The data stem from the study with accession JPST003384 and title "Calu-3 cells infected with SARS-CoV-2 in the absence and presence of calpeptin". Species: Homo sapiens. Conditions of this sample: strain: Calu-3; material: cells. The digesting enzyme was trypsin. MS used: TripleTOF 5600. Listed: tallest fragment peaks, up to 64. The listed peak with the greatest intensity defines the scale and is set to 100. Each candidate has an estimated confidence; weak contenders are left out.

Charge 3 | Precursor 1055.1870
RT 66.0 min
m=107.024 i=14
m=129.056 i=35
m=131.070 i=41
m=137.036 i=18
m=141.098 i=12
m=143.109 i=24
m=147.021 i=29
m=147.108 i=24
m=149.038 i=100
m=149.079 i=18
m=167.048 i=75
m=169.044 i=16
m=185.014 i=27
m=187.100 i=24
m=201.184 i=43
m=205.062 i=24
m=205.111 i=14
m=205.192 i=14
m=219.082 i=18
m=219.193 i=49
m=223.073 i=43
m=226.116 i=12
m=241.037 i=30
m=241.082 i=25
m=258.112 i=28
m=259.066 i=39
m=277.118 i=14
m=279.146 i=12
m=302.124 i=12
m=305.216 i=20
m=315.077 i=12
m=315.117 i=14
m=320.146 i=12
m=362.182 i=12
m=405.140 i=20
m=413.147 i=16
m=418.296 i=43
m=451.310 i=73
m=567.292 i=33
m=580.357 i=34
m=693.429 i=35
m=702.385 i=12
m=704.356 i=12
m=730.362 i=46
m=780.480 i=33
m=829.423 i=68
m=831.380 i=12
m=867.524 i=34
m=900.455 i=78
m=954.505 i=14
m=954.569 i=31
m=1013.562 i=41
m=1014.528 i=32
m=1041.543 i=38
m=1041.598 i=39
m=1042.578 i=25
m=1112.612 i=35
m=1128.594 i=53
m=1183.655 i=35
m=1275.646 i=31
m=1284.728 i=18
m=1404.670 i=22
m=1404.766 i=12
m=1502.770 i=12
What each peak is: 305.216 (tag ion), 418.296 (b1), 451.310 (y1), 567.292 (b2), 580.357 (y2), 730.362 (b3), 780.480 (y4), 829.423 (b4), 867.524 (y5), 900.455 (b5), 1013.562 (b6), 1112.612 (y8), 1128.594 (b7), 1183.655 (y9), 1275.646 (b8), 1404.670 (b9), 1502.770 (y12)
Likeliest peptide: [iTRAQ8plex]-LC[Methylthio]YVALDFEQEM[Oxidation]ATAASSSSLEK[iTRAQ8plex]
Chance of being right: 0.99
Modifications: an iTRAQ 8-plex tag on the N-terminus, methylthio (MMTS) blocking on C2, oxidation on M12 and an iTRAQ 8-plex tag on K23
Elemental formula: C122[13C]14H219N31[15N]2O46S3
Precursor error: +0.2 ppm
Bonds covered: 16 of 22
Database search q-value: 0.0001
Measured neutral mass: 3162.539 Da
Order taken from the database: Q10-E11, M12-T14, A16-S18, S20-L21